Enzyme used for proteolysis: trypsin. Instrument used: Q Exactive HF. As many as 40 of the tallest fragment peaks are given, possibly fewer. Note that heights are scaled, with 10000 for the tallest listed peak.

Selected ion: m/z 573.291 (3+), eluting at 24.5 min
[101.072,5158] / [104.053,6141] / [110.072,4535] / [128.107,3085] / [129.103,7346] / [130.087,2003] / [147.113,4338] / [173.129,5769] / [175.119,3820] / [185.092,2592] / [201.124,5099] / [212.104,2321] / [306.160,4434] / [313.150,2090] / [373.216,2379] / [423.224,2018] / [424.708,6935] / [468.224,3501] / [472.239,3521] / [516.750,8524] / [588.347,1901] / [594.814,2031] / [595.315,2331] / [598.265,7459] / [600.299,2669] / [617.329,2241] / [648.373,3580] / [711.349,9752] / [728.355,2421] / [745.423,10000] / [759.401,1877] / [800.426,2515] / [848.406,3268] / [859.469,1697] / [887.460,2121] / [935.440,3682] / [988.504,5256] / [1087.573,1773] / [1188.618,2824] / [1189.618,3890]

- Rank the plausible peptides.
  KDDIQQMNPPKFEK
Match probability: 99%

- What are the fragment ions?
  y1 (147.113), y3 (423.224), y5 (648.373), y6 (745.423), y6++ (373.216), y7 (859.469), b4 (472.239), b5 (600.299), b6 (728.355), y1-H2O (129.103), y1-NH3 (130.087), imm. Q (101.072), imm. M (104.053)

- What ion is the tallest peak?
  m/z 745.423 is due to y6, that is, the last 6 residues (PPKFEK), charge 1+.

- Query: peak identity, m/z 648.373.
  m/z 648.373 corresponds to y5, i.e. the last 5 residues (PKFEK), charge 1+.

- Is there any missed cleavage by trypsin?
  Number missed: 2, directly after K1 and K11.

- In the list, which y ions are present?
  y1, y3, y5, y6 and y7.